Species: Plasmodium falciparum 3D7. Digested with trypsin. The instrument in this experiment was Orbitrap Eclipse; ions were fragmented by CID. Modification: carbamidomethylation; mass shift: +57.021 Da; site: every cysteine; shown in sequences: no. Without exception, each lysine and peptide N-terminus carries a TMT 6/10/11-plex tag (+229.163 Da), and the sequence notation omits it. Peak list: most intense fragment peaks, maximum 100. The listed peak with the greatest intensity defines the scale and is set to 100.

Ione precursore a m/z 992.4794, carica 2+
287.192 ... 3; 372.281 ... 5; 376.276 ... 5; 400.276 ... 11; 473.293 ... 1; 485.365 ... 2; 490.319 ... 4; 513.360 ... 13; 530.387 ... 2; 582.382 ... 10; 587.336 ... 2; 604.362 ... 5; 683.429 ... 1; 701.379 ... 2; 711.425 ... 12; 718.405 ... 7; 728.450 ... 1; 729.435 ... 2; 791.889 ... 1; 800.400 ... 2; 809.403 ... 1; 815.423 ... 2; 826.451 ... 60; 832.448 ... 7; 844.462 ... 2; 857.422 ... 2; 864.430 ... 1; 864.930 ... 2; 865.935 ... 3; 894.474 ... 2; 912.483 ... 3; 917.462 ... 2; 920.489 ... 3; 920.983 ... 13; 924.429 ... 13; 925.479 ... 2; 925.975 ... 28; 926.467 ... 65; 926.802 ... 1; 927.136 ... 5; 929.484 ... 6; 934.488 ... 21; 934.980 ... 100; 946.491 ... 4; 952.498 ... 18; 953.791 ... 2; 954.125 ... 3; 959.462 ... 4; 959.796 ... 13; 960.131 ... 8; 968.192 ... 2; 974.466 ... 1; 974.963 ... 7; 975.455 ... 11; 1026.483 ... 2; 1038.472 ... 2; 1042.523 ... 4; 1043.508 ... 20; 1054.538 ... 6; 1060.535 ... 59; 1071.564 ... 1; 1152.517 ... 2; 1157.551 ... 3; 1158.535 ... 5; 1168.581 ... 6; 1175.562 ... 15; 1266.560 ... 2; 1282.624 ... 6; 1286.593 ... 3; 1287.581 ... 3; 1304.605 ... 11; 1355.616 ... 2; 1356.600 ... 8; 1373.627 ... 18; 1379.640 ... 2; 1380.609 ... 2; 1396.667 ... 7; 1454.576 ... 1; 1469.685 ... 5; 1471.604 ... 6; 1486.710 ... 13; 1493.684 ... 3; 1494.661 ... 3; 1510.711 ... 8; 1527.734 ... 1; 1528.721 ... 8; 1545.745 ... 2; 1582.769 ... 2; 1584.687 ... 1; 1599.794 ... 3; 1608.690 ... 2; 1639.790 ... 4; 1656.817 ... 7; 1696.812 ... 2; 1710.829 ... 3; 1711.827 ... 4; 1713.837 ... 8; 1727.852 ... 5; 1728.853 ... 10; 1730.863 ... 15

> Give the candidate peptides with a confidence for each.
GLIS(+79.97)EDNNNNNNK
Confidence: 0.99
Other candidates: nothing close

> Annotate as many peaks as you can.
287.19	b1
372.28	a2
376.28	y1
400.28	b2
473.29	y2-NH3
485.37	a3
490.32	y2
513.36	b3
582.38	b4-H3PO4
587.34	y3-NH3
604.36	y3
701.38	y4-NH3
711.43	b5-H3PO4
718.41	y4
800.40	y12-H3PO4²⁺
809.40	b5
815.42	y5-NH3
826.45	b6-H3PO4
832.45	y5
924.43	b6
946.49	y6
1038.47	b7
1043.51	y7-NH3
1054.54	b8-H3PO4
1060.54	y7
1152.52	b8
1157.55	y8-H2O
1158.54	y8-NH3
1168.58	b9-H3PO4
1175.56	y8
1266.56	b9
1282.62	b10-H3PO4
1286.59	y9-H2O
1287.58	y9-NH3
1304.61	y9
1373.63	y10-H3PO4
1380.61	b10
1396.67	b11-H3PO4
1454.58	y10-NH3
1471.60	y10
1486.71	y11-H3PO4
1510.71	b12-H3PO4
1584.69	y11
1599.79	y12-H3PO4
1608.69	b12

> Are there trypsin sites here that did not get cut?
None were missed.

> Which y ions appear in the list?
y1, y2, y3, y4, y5, y6, y7, y8, y9, y10 and y11.

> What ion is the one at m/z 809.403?
The peak at m/z 809.403 is b5: the first 5 residues (GLISE), charge 1+.

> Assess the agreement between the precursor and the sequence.
The calculated value is m/z 992.4805, and the resulting error is -1.1 ppm.